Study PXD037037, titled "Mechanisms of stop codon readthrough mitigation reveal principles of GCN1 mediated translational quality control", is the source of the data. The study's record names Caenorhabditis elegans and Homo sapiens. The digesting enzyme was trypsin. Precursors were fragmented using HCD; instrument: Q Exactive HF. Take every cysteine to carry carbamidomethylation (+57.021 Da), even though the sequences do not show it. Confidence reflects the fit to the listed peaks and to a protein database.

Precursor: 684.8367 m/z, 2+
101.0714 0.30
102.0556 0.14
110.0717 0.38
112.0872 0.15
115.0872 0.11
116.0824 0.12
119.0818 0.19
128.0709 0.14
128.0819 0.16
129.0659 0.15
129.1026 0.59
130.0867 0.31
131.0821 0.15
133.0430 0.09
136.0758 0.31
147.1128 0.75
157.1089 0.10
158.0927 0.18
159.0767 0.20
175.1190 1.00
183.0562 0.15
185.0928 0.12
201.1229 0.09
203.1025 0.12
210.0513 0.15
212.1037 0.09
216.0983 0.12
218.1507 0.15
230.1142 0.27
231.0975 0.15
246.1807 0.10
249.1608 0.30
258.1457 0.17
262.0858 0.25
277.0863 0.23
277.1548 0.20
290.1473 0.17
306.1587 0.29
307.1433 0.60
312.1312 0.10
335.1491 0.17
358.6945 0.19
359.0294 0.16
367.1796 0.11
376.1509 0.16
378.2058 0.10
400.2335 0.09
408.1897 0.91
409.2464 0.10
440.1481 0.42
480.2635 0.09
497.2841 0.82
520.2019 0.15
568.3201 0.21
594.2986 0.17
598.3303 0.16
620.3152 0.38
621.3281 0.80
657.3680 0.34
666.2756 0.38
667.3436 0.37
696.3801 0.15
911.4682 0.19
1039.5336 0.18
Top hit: NSQQSQQAPPQR
Certainty: near certain, 99%
Chemical formula: C54H89N21O21; Calculated monoisotopic mass: 1367.6542 Da; Precursor mass error: +3.4 ppm; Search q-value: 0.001
Matched peaks: 101.0714 = immonium Q, 112.0872 = immonium R-NH3, 157.1089 = y1-H2O+, 158.0927 = y1-NH3+, 175.1190 = y1+, 312.1312 = b3-H2O+, 400.2335 = y3+, 480.2635 = y4-NH3+, 497.2841 = y4+, 568.3201 = y5+, 696.3801 = y6+, 911.4682 = y8+, 1039.5336 = y9+